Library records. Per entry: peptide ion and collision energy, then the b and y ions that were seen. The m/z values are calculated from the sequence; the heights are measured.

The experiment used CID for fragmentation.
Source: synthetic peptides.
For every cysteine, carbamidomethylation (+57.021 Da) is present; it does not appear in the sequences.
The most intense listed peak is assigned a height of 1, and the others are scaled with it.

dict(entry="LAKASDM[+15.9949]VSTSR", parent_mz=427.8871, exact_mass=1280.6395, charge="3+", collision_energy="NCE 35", ions=[(157.115,0.044,"b3++"),(175.119,0.010,"y1"),(182.103,0.003,"y3++"),(185.128,0.077,"b2"),(225.619,0.049,"y4++"),(262.151,0.050,"y2"),(275.153,0.058,"y5++"),(293.663,0.010,"b6++"),(313.223,0.040,"b3"),(348.671,0.067,"y6++"),(363.199,0.211,"y3"),(367.181,0.285,"b7++"),(406.184,0.020,"y7++"),(416.715,0.438,"b8++"),(449.700,0.009,"y8++"),(450.231,1.000,"y4"),(460.231,0.180,"b9++"),(471.293,0.015,"b5"),(485.219,0.024,"y9++"),(549.266,0.865,"y10++"),(549.299,0.865,"y5"),(554.271,0.006,"b11++"),(584.785,0.253,"y11++"),(586.320,0.071,"b6"),(696.334,0.004,"y6"),(733.355,0.231,"b7"),(811.361,0.001,"y7"),(832.423,0.031,"b8"),(919.455,0.002,"b9"),(969.431,0.001,"y9")])

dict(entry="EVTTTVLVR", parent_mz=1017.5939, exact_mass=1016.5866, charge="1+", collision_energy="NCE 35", ions=[(330.166,0.033,"b3"),(387.271,0.077,"y3"),(431.214,0.026,"b4"),(486.340,0.095,"y4"),(532.261,0.043,"b5"),(587.388,0.102,"y5"),(631.330,0.081,"b6"),(688.435,0.120,"y6"),(744.414,0.065,"b7"),(789.483,0.112,"y7"),(843.482,0.023,"b8"),(888.551,1.000,"y8")])

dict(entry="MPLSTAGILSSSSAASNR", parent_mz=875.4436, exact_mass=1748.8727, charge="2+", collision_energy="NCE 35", ions=[(289.162,0.015,"y2"),(342.185,0.101,"b3"),(376.194,0.084,"y3"),(429.217,0.032,"b4"),(447.231,0.100,"y4"),(490.244,0.004,"y10++"),(518.268,0.077,"y5"),(530.264,0.024,"b5"),(575.297,0.003,"y12++"),(601.301,0.092,"b6"),(605.300,0.155,"y6"),(658.323,0.044,"b7"),(661.339,0.006,"y14++"),(692.332,0.200,"y7"),(704.855,0.001,"y15++"),(761.397,0.035,"y16++"),(771.407,0.237,"b8"),(779.364,0.392,"y8"),(809.923,0.082,"y17++"),(866.396,0.659,"y9"),(884.491,0.106,"b9"),(971.523,0.070,"b10"),(979.480,1.000,"y10"),(1058.555,0.030,"b11"),(1092.564,0.168,"y11"),(1145.587,0.023,"b12"),(1149.586,0.685,"y12"),(1220.623,0.272,"y13"),(1232.619,0.020,"b13"),(1303.656,0.048,"b14"),(1321.671,0.151,"y14"),(1374.693,0.056,"b15"),(1408.703,0.179,"y15"),(1461.725,0.015,"b16"),(1521.787,0.043,"y16"),(1575.768,0.009,"b17"),(1618.839,0.005,"y17")])